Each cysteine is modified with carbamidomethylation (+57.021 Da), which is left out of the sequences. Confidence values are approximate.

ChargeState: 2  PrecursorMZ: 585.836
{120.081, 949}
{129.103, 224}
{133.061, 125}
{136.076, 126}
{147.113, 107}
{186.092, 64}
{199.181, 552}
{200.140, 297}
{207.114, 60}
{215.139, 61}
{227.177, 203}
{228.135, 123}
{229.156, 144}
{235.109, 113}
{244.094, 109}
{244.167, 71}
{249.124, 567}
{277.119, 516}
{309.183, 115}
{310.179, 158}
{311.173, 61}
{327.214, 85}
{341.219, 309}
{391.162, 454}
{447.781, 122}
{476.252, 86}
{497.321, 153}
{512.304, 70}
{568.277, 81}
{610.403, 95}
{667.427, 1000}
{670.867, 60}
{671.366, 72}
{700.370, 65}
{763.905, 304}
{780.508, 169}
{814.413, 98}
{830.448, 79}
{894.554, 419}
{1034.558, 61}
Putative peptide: FENIGIRPPK
P(correct): 0.99
Modifications: none | Chemical formula: C54H87N15O14 | Protein: AAA+ ATPase domain-containing protein (AXG93_862s1010, A0A176WJA4) | Species: Marchantia polymorpha | Residues whose order the peaks leave open: none
Annotated peaks: Imm-F = 120.08, y1-H2O = 129.10, y1 = 147.11, internal NI-CO = 200.14, internal NI = 228.14, internal EN = 244.09, y2 = 244.17, a2 = 249.12, b2 = 277.12, internal GIR = 327.21, y3 = 341.22, b3 = 391.16, y8^2 = 447.78, y4 = 497.32, y9^2 = 512.30, y5 = 610.40, y6 = 667.43, y7 = 780.51, b7 = 830.45, y8 = 894.55

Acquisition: The sample comes from Marchantia polymorpha. Cleaved with trypsin. Recorded with HCD fragmentation (instrument: Q Exactive).